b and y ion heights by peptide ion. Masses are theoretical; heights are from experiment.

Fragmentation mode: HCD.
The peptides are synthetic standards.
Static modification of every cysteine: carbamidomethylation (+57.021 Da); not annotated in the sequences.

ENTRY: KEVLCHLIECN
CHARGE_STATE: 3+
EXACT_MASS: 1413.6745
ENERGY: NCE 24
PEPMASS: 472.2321
Peak	m/z	intensity	label
1	133.06	56	y_1
2	293.09	13	y_2
3	357.21	3	b_3
4	384.20	8	b_6++
5	440.74	30	b_7++
6	470.30	2	b_4
7	497.28	50	b_8++
8	561.80	100	b_9++
9	630.33	2	b_5
10	641.82	70	b_10++
11	767.39	5	b_6
12	880.47	3	b_7
13	993.55	3	b_8

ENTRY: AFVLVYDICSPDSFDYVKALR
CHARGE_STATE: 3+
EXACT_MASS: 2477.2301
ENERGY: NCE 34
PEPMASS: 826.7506
Peak	m/z	intensity	label
1	175.12	31	y_1
2	219.11	92	b_2
3	288.20	7	y_2
4	318.18	100	b_3
5	359.24	17	y_3
6	431.27	25	b_4
7	487.34	18	y_4
8	530.33	8	b_5
9	549.80	3	y_9++
10	586.40	7	y_5
11	607.31	6	y_10++
12	655.84	29	y_11++
13	699.36	18	y_12++
14	749.47	20	y_6
15	779.37	12	y_13++
16	835.91	8	y_14++
17	864.49	8	y_7
18	893.43	4	y_15++
19	974.96	10	y_16++
20	1011.56	9	y_8
21	1024.49	7	y_17++
22	1081.54	6	b_9
23	1098.59	20	y_9
24	1213.62	11	y_10
25	1310.67	55	y_11
26	1397.71	29	y_12
27	1557.74	13	y_13

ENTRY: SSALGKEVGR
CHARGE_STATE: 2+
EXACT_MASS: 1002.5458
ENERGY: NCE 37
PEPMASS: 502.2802
Peak	m/z	intensity	label
1	175.07	12	b_2
2	175.12	6	y_1
3	232.14	5	y_2
4	246.11	22	b_3
5	294.68	3	y_5++
6	323.19	10	y_6++
7	331.21	16	y_3
8	359.19	1	b_4
9	379.73	18	y_7++
10	415.25	12	y_8++
11	416.21	1	b_5
12	458.76	9	y_9++
13	460.25	23	y_4
14	544.31	1	b_6
15	588.35	14	y_5
16	645.37	100	y_6
17	673.35	1	b_7
18	758.45	28	y_7
19	829.49	15	y_8
20	916.52	1	y_9

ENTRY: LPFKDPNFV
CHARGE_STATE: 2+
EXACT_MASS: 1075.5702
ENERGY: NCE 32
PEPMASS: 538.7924
Peak	m/z	intensity	label
1	118.09	15	y_1
2	211.14	18	b_2
3	265.15	37	y_2
4	349.70	1	b_6++
5	358.21	7	b_3
6	379.20	3	y_3
7	406.72	7	b_7++
8	476.25	34	y_4
9	480.25	6	b_8++
10	482.25	100	y_8++
11	486.31	6	b_4
12	591.28	9	y_5
13	601.33	17	b_5
14	698.39	4	b_6
15	719.37	22	y_6
16	812.43	37	b_7
17	866.44	48	y_7
18	959.50	9	b_8
19	963.49	45	y_8

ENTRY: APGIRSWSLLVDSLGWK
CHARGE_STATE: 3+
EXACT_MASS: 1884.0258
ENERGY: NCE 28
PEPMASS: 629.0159
Peak	m/z	intensity	label
1	147.11	6	y_1
2	169.10	6	b_2
3	226.12	1	b_3
4	333.19	6	y_2
5	384.71	1	b_7++
6	390.21	11	y_3
7	402.72	7	y_7++
8	428.23	11	b_8++
9	459.26	6	y_8++
10	484.77	27	b_9++
11	495.30	1	b_5
12	503.30	5	y_4
13	515.80	2	y_9++
14	541.31	20	b_10++
15	582.34	1	b_6
16	590.33	21	y_5
17	590.85	3	b_11++
18	648.36	4	b_12++
19	691.88	1	b_13++
20	705.36	72	y_6
21	768.42	6	b_7
22	773.92	3	y_13++
23	804.43	100	y_7
24	830.46	3	y_14++
25	855.45	23	b_8
26	858.98	48	y_15++
27	907.50	16	y_16++
28	917.51	46	y_8
29	968.53	51	b_9
30	1030.59	6	y_9
31	1081.62	21	b_10
32	1117.63	3	y_10

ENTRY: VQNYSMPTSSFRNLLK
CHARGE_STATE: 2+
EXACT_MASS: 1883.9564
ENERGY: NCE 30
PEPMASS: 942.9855
Peak	m/z	intensity	label
1	147.11	8	y_1
2	228.13	46	b_2
3	260.20	8	y_2
4	342.18	26	b_3
5	505.24	10	b_4
6	581.83	7	y_10++
7	592.27	3	b_5
8	723.31	3	b_6
9	829.42	10	y_14++
10	877.53	4	y_7
11	893.45	3	y_15++
12	964.56	8	y_8
13	1065.61	3	y_9
14	1162.66	100	y_10
15	1293.70	18	y_11
16	1380.73	33	y_12
17	1543.79	3	y_13
18	1657.84	8	y_14

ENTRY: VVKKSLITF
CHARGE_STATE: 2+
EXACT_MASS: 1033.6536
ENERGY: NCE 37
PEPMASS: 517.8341
Peak	m/z	intensity	label
1	166.09	90	y_1
2	199.14	24	b_2
3	228.17	7	b_4++
4	267.13	100	y_2
5	327.24	2	b_3
6	328.23	2	b_6++
7	380.22	1	y_3
8	384.77	1	b_7++
9	418.77	2	y_7++
10	435.29	2	b_8++
11	455.33	6	b_4
12	468.30	6	y_8++
13	655.45	20	b_6
14	708.43	12	y_6
15	768.53	18	b_7
16	836.52	35	y_7
17	869.58	4	b_8
18	935.59	7	y_8

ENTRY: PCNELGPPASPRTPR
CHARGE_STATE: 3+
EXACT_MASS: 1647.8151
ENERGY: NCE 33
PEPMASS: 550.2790
Peak	m/z	intensity	label
1	175.12	5	y_1
2	258.09	36	b_2
3	272.17	3	y_2
4	372.13	10	b_3
5	441.25	4	y_8++
6	489.78	35	y_9++
7	501.18	17	b_4
8	518.29	100	y_10++
9	574.83	66	y_11++
10	614.26	5	b_5
11	639.35	31	y_12++
12	671.28	3	b_6
13	696.37	98	y_13++
14	776.39	66	y_14++

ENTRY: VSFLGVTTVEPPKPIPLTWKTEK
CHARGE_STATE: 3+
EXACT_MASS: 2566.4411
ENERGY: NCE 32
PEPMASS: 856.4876
Peak	m/z	intensity	label
1	147.11	8	y_1
2	187.11	24	b_2
3	253.15	2	y_4++
4	334.18	34	b_3
5	377.20	31	y_3
6	447.26	4	b_4
7	501.78	3	y_8++
8	504.28	15	b_5
9	505.30	18	y_4
10	603.35	7	b_6
11	670.90	3	y_11++
12	691.38	15	y_5
13	719.43	5	y_12++
14	767.95	100	y_13++
15	792.43	9	y_6
16	832.47	6	y_14++
17	882.01	7	y_15++
18	905.51	4	y_7
19	932.53	13	y_16++
20	983.06	27	y_17++
21	1002.56	39	y_8
22	1032.59	10	y_18++
23	1061.10	44	y_19++
24	1117.64	9	y_20++
25	1212.70	29	y_10
26	1340.79	4	y_11
27	1437.85	11	y_12
28	1534.90	38	y_13
29	1663.94	6	y_14